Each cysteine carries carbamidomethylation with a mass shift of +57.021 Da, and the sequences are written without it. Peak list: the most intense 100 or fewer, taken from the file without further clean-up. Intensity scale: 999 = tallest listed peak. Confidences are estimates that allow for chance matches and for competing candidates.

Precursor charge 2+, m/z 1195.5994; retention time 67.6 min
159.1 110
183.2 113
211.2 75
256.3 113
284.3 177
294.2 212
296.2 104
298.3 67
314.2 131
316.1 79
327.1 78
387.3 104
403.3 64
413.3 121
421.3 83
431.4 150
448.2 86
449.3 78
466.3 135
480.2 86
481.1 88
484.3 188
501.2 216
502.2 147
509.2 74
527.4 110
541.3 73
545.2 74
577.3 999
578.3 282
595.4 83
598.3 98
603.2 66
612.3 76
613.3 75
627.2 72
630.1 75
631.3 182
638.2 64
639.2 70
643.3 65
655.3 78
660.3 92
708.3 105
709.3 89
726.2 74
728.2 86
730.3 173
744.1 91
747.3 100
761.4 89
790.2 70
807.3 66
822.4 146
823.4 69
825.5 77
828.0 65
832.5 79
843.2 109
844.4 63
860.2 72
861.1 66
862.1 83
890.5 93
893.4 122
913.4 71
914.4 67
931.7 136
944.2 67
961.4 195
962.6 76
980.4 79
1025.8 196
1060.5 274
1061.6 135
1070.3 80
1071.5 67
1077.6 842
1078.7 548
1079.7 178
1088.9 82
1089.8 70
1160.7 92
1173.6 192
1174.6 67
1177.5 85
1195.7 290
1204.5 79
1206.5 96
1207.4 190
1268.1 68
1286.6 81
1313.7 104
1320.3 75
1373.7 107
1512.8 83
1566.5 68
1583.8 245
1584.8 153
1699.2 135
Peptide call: TDVATGFDPLSLLVAETEQQQK (high, 90%)
PTMs: none | Elemental formula: C104H168N26O38 | Calculated monoisotopic mass: 2389.2013 Da | Precursor mass error: -7.1 ppm | Matched intensity: 19% | From protein: C-myc promoter-binding protein (DENND4A, Q7Z401) | Location: 1161-1182
Peak assignments: 403.3 -> y(3), 660.3 -> y(5), 761.4 -> y(6), 890.5 -> y(7), 961.4 -> y(8), 1060.5 -> y(9), 1173.6 -> y(10), 1286.6 -> y(11), 1373.7 -> y(12), 744.1 -> y(13) 2+, 1583.8 -> y(14), 316.1 -> b(3), 387.3 -> b(4), 545.2 -> b(6), 807.3 -> b(8), 643.3 -> y(5)-NH3, 298.3 -> b(3)-H2O, 962.6 -> y(8) isotope, 1061.6 -> y(9) isotope, 1174.6 -> y(10) isotope, 1584.8 -> y(14) isotope

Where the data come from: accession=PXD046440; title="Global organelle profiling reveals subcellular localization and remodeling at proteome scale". The study's record names Homo sapiens and Human coronavirus OC43. Experimental condition: strain: HEK293; material: cells. Proteins were cut into peptides with trypsin. Instrument used: Orbitrap Fusion Lumos. Fragmentation used: HCD. MS2 resolution: low (0.5 m/z tolerance).